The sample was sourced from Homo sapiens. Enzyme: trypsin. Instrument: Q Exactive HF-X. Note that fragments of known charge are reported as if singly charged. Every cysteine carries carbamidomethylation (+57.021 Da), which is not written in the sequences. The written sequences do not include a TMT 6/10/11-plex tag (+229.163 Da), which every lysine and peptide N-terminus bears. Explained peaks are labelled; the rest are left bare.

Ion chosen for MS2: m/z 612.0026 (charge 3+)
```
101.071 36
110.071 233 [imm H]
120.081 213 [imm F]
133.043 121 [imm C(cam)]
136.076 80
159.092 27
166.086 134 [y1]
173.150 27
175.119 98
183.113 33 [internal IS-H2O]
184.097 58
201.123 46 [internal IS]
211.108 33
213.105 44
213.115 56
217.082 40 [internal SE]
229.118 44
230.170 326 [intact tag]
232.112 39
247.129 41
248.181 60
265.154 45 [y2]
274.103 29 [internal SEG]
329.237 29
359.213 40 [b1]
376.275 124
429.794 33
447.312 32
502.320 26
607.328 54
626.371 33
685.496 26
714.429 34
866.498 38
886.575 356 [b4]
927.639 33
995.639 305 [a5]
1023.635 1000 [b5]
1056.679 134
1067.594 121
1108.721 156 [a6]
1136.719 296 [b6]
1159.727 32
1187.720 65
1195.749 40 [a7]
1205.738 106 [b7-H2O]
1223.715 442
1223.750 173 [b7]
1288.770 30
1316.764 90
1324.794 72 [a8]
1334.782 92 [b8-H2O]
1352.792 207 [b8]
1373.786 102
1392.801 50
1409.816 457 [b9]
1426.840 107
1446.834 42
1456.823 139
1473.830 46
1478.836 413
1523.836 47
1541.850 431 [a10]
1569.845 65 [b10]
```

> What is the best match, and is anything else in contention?
EGLKHISEGCVF, very high, 99%

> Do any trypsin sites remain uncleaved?
The number of missed sites is 1: after K4.

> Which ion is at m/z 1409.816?
The peak at m/z 1409.816 belongs to b9, i.e. the first 9 residues (EGLKHISEG), charge 1+.